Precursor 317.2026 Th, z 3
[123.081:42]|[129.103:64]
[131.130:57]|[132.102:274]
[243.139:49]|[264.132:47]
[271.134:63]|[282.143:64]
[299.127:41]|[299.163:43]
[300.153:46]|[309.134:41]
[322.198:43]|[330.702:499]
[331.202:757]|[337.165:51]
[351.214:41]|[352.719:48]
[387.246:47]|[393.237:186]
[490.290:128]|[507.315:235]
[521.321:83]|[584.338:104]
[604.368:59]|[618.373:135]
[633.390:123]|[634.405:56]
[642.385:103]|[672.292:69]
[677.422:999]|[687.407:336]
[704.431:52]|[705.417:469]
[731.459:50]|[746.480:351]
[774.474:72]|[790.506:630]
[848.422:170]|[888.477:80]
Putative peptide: RPRPPTLL
ID confidence: 85%
Alternative assignments: RPRPPITL (prob. 5%)
The evidence is split between these peptides.
PTMs: none
Formula: C43H76N14O10
Monoisotopic mass: 948.5869 Da
Share of listed intensity explained: 40%
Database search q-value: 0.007
Protein match: Eukaryotic translation initiation factor 3 subunit B (EIF3B, P55884)
Location: 705-712
Species: Homo sapiens
Precursor neutral mass: 948.586 Da
Order taken from the database: R1-P4
What each peak is for the first candidate:
* 132.10 = y1
* 507.32 = b4
* 604.37 = b5
* 705.42 = b6
* 393.24 = b3-NH3
* 490.29 = b4-NH3
* 687.41 = b6-H2O
* 677.42 = a6
* 351.21 = int PRP

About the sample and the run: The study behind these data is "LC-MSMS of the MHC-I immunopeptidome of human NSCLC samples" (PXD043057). Origin (species): Homo sapiens. Recorded for this sample: material: lung tumor tissue; clinical group: non-small cell lung carcinoma; extract: MHC class I immunoprecipitation (W6/32), eluted peptides. A protease was not used on the sample before the peptides were measured. Instrument = orbitrap.